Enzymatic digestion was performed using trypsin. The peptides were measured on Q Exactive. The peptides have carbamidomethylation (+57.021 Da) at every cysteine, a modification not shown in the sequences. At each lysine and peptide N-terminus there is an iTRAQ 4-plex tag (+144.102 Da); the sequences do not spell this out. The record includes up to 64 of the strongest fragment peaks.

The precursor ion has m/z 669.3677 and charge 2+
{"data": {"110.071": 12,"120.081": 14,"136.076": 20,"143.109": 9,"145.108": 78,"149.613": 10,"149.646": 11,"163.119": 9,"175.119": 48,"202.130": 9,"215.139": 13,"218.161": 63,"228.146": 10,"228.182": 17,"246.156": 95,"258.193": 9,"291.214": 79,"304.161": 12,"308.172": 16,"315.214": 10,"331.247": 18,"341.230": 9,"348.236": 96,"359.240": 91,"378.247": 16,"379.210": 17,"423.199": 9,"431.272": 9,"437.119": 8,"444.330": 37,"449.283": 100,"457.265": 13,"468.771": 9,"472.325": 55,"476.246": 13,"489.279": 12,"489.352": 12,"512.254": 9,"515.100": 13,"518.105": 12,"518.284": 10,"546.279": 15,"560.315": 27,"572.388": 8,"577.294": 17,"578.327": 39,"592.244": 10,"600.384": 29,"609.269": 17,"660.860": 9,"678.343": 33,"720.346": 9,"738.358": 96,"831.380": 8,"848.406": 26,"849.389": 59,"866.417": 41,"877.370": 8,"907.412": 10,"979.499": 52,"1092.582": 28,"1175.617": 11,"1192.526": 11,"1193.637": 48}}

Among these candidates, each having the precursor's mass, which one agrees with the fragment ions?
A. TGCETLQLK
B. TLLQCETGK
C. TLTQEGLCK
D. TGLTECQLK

Result: B, TLLQCETGK.

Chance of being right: 99%
Annotation:
* 145.108 = tag ion
* 218.161 = a1+
* 246.156 = b1+
* 291.214 = y1+
* 331.247 = a2+
* 341.230 = b2-H2O+
* 348.236 = y2+
* 359.240 = b2+
* 431.272 = y3-H2O+
* 444.330 = a3+
* 449.283 = y3+
* 472.325 = b3+
* 560.315 = y4-H2O+
* 572.388 = a4+
* 578.327 = y4+
* 600.384 = b4+
* 660.860 = prec-NH3++
* 720.346 = y5-H2O+
* 738.358 = y5+
* 848.406 = y6-H2O+
* 849.389 = y6-NH3+
* 866.417 = y6+
* 979.499 = y7+
* 1092.582 = y8+